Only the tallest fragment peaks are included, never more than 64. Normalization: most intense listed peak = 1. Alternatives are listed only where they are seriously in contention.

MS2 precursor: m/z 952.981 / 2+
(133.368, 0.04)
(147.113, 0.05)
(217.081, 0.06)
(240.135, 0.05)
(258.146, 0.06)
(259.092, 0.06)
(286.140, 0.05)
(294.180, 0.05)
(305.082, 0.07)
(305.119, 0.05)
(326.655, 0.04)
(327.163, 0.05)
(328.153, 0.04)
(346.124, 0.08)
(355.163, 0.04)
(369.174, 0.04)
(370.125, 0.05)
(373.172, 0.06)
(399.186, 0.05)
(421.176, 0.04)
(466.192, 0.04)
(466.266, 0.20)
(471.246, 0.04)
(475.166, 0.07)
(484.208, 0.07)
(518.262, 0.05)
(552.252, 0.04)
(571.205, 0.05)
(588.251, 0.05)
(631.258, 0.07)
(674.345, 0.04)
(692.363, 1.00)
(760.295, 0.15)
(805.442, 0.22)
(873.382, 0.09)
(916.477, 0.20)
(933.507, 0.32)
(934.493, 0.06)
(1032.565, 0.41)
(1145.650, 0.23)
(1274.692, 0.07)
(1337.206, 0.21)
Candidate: N[Deamidated]GISEEELVQLPETAFK 0.98
Theoretical neutral mass: 1903.9415 Da
Cleavages seen: 11 of 16
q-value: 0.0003
Fragment matches: y1 147.113, y2 294.180, y4 466.266, y6 692.363, y7 805.442, y8 933.507, y9 1032.565, y10 1145.650, y11 1274.692, b3 286.140, b4 373.172, b6 631.258, b7 760.295, b8 873.382, y6-H2O 674.345, y8-NH3 916.477, b4-H2O 355.163, b5-H2O 484.208, a3 258.146, internal SE 217.081, internal EE 259.092, internal SEE 346.124, internal PETA 399.186, internal EELV 471.246, internal SEEE 475.166

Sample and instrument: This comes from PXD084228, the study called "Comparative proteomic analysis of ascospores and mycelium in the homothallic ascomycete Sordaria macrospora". The sample comes from Sordaria macrospora. Experimental condition: genotype: wild type; medium: SWG medium. Cleavage enzyme: trypsin. These are HCD spectra acquired on Q Exactive HF.